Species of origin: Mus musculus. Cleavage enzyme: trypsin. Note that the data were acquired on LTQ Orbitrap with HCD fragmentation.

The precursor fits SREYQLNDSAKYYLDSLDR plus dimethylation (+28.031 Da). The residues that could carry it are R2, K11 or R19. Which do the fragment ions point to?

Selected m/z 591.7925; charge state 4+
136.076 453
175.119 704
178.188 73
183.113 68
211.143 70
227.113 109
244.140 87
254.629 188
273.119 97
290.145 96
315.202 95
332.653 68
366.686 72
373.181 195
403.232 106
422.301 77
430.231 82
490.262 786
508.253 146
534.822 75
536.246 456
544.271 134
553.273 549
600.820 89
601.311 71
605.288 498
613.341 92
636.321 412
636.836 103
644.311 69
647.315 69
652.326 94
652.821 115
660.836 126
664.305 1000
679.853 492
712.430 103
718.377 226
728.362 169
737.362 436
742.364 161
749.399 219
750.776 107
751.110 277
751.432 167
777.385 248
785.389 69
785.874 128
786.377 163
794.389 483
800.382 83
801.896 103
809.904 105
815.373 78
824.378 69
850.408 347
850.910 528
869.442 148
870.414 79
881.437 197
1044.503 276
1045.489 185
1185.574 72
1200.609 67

Position of the modification: K11. Written out: SREYQLNDSAK(+28.03)YYLDSLDR. Modification at K11 explains y1 at 175.119, y4 at 490.262 and y5 at 605.288; modification at R19 does not. Take b5 at 664.305, y11 2+ at 679.853 and y13 2+ at 794.389: this evidence fits K11 and not R2.

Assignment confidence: 90%
Fragment annotation:
| m/z | ion |
|---|---|
| 175.119 | y1 |
| 290.145 | y2 |
| 403.232 | y3 |
| 490.262 | y4 |
| 605.288 | y5 |
| 718.377 | y6 |
| 881.437 | y7 |
| 1044.503 | y8 |
| 1200.609 | y9 |
| 600.820 | y9 2+ |
| 679.853 | y11 2+ |
| 737.362 | y12 2+ |
| 794.389 | y13 2+ |
| 244.140 | b2 |
| 373.181 | b3 |
| 536.246 | b4 |
| 664.305 | b5 |
| 332.653 | b5 2+ |
| 777.385 | b6 |
| 660.836 | b11 2+ |
| 742.364 | b12 2+ |
| 273.119 | y2-NH3 |
| 728.362 | y12-H2O 2+ |
| 785.389 | y13-H2O 2+ |
| 785.874 | y13-NH3 2+ |
| 227.113 | b2-NH3 |
| 652.326 | b11-NH3 2+ |
| 815.373 | b13-NH3 2+ |
| 508.253 | a4 |
| 749.399 | a6 |
| 315.202 | internal SAK(+28.03) |
| 430.231 | internal DSAK(+28.03) |
| 136.076 | immonium Y |
| 786.377 | y13-NH3 2+ 13C |